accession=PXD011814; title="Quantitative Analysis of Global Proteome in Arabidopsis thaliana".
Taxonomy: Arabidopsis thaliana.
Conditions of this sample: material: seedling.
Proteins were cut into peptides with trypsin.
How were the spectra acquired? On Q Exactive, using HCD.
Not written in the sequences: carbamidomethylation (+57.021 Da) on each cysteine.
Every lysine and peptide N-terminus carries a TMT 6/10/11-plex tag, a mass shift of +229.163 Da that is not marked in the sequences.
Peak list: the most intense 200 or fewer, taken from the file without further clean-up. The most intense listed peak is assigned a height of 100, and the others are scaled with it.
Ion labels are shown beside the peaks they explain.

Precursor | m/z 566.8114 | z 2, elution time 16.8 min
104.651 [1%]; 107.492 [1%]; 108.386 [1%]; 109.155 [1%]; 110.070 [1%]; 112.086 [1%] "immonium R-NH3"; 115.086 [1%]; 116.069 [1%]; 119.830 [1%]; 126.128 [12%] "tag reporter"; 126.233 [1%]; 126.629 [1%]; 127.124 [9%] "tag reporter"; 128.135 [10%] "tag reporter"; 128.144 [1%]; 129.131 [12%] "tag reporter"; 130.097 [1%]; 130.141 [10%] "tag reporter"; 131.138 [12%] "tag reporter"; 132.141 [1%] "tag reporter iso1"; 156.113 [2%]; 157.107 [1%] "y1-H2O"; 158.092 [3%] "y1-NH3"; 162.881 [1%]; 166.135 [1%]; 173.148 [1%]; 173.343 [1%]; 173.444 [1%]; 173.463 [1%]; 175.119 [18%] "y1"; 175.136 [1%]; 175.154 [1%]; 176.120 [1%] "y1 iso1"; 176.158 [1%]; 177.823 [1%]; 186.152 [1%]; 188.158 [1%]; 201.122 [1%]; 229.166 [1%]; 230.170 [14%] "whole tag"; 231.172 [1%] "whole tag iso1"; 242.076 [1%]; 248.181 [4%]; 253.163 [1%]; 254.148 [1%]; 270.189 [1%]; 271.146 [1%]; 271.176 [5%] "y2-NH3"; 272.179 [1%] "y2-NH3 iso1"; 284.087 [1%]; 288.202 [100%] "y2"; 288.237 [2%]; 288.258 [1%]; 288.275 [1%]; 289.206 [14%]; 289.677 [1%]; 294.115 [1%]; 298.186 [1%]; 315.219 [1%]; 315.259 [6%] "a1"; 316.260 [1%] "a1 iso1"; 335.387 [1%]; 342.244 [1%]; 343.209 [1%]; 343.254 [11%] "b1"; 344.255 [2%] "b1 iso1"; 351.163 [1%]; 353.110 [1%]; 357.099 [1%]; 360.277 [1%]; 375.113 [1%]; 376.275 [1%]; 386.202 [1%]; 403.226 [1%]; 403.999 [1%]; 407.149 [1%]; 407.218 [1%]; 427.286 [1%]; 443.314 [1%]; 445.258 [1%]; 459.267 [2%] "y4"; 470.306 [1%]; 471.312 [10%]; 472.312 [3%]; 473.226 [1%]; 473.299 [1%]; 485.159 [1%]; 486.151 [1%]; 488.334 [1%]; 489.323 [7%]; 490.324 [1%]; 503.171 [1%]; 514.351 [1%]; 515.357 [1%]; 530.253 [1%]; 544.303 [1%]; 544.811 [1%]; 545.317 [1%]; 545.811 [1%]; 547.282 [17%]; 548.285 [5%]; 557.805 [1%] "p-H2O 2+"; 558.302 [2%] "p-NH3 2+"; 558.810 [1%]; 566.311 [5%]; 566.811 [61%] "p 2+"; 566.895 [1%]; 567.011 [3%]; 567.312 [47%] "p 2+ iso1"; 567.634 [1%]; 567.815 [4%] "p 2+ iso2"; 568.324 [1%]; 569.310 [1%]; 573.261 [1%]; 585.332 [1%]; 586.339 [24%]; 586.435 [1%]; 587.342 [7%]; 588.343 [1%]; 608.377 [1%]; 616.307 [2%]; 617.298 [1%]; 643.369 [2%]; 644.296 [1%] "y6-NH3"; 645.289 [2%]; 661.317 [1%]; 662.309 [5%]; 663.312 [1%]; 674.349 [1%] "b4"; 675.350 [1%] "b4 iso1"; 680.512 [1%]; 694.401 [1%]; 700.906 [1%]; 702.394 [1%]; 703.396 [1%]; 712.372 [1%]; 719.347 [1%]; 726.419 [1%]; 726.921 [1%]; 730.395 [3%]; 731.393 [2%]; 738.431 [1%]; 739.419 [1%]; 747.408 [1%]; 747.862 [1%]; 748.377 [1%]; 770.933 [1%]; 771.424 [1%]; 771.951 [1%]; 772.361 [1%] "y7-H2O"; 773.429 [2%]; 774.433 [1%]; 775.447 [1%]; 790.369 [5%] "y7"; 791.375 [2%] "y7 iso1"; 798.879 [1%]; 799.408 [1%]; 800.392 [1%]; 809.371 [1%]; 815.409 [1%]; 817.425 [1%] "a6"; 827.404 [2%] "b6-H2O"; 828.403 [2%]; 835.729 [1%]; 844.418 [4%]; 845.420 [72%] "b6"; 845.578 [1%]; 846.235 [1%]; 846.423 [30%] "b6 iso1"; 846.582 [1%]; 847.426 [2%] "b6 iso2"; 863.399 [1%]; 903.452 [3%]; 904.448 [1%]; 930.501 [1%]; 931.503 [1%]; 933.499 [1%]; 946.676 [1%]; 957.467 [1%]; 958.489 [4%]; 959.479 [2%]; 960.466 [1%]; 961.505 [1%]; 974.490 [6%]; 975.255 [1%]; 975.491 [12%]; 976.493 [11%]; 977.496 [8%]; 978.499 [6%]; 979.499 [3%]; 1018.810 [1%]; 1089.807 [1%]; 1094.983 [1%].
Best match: LESDGNIR
Confidence in the match: 50%
Lower-ranked matches: LESDGNLR (confidence 25%)
Precursor neutral mass: 1131.608 Da